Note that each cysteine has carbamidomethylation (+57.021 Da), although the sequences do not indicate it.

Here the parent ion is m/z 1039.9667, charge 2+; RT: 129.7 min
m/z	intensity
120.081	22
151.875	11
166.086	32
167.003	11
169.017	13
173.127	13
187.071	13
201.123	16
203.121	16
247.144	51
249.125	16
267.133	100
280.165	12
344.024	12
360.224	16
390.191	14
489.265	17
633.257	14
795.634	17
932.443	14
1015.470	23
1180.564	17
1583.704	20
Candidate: VFIEGADAETFSEGEMVTF, probability 90%
Mods: none
Chemical formula: C93H135N19O33S
Monoisotopic mass: 2077.9190 Da
Mass error: -0.1 ppm
Intensity explained: 72%
Bonds covered: 7 of 18
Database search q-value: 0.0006
Protein match: Bifunctional glutamate/proline--tRNA ligase (EPRS1, P07814)
Protein's organism: Homo sapiens
Cleavage: one end was not made by the enzyme
Stretches of unproven order: V1-F2, G5-E9, T10-F11, S12-V17
Identified fragments:
| m/z | ion |
|---|---|
| 120.081 | immonium F |
| 166.086 | y(1) |
| 173.127 | int VT-28 |
| 187.071 | int EG |
| 201.123 | int VT |
| 247.144 | b(2) |
| 249.125 | y(2)-18 |
| 267.133 | y(2) |
| 360.224 | b(3) |
| 489.265 | b(4) |
| 932.443 | b(9) |
| 1015.470 | b(10)-18 |
| 1180.564 | b(11) |

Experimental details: Sample organism: Homo sapiens. The study asks which post-translational modifications leucyl-tRNA synthetase (LARS) acquires when cells are stimulated with amino acids, linked to its lysosomal, mTORC1-activating role. FLAG-tagged LARS expressed in HEK293T cells was affinity-purified after 24 h amino acid starvation or after 1 h amino acid restimulation, and the LARS gel band was analysed for phosphorylation. The sample: strain: HEK293T; material: cells; genotype: overexpression of FLAG-tagged LARS; extract: anti-FLAG affinity purification, in-gel digest of LARS band. Digestion enzyme: trypsin. Which instrument? Orbitrap Eclipse.